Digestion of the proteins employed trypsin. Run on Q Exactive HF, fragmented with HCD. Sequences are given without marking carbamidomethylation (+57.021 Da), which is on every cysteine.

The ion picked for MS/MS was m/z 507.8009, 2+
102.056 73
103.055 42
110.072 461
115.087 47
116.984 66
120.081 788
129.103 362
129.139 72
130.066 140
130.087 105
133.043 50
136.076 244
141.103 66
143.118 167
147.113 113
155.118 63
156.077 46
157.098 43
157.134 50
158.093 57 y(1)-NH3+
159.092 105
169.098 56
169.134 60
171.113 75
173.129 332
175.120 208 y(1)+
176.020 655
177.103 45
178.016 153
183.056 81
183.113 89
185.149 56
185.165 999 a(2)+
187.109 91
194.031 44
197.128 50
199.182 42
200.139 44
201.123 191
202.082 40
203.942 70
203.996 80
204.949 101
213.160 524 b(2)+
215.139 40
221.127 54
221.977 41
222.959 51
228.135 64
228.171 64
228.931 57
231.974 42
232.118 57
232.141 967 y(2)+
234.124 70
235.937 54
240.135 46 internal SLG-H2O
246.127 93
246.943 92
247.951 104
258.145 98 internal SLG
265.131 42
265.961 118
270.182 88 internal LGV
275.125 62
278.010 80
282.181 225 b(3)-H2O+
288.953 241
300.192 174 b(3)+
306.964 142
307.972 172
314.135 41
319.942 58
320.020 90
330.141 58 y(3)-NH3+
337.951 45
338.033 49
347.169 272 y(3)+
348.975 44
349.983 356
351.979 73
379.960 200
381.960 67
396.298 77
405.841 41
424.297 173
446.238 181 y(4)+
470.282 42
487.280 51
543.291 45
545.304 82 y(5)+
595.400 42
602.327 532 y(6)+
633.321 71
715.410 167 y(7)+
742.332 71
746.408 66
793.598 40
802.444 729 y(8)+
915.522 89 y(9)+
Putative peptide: VLSLGVVN(+0.98)GR - 99%
Mods: deamidation on N8; Chemical formula: C44H79N13O14; Calculated mass: 1013.5869 Da; Precursor mass error: +0.3 ppm; Share of listed intensity explained: 38%; Bond coverage: 9 of 9; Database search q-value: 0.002; Measured neutral mass: 1013.587 Da